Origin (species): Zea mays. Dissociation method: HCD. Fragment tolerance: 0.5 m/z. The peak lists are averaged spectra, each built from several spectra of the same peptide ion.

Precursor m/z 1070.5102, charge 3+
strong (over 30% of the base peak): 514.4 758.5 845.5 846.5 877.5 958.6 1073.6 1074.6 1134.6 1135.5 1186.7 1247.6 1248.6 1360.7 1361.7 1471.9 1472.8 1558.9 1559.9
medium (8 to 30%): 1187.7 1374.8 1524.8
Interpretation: STHTGTYEQELLYQSPSTLDISSETFFK (confidence 90%)
Molecular formula: C143H213N33O51; Intensity explained: 95%; Bond coverage: 12 of 27; Source protein: NAD(P)H-quinone oxidoreductase subunit K, chloroplastic (ndhK, P06670); Protein's organism: Zea mays; Order taken from the database: S1-E8, Q9-E10, Y13-Q14, S17-T18, S23-K28
Annotation: 758.5 is y6, 845.5 is y7, 846.5 is y7+i, 877.5 is b8, 958.6 is y8, 1073.6 is y9, 1074.6 is y9+i, 1134.6 is b10, 1135.5 is b10+i, 1186.7 is y10, 1187.7 is y10+i, 1247.6 is b11, 1248.6 is b11+i, 1360.7 is b12, 1361.7 is b12+i, 1374.8 is y12, 1471.9 is y13, 1472.8 is y13+i, 1558.9 is y14, 1559.9 is y14+i